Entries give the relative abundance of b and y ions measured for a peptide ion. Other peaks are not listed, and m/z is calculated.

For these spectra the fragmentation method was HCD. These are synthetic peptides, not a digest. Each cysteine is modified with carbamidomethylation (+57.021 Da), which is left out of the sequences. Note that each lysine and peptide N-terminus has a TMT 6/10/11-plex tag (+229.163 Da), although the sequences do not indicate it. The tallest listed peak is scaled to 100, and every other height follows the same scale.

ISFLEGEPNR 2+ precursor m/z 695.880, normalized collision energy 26
175.119 18 y1+
343.254 43 b1+
386.215 83 y3+
430.286 12 b2+
515.257 4 y4+
572.279 52 y5+
577.355 7 b3+
690.439 13 b4+
701.321 8 y6+
814.405 9 y7+
819.481 45 b5+
876.503 9 b6+
961.474 10 y8+
1005.545 100 b7+
1048.506 55 y9+
1216.641 13 b9+

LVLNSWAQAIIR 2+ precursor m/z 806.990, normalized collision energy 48
175.119 59 y1+
288.203 10 y2+
343.254 100 b1+
401.287 5 y3+
442.323 52 b2+
472.324 7 y4+
555.407 24 b3+
600.383 3 y5+
669.450 27 b4+
671.420 5 y6+
756.482 34 b5+
857.499 5 y7+
942.561 7 b6+
944.531 4 y8+
1013.598 4 b7+
1058.574 4 y9+
1171.658 3 y10+
1270.727 3 y11+

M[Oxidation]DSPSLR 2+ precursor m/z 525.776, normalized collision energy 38
175.119 69 y1+
280.164 2 y5++
288.203 4 y2+
375.235 7 y3+
377.206 3 b1+
472.288 15 y4+
492.233 17 b2+
559.320 100 y5+
579.265 8 b3+
674.347 18 y6+
763.349 15 b5+
876.433 4 b6+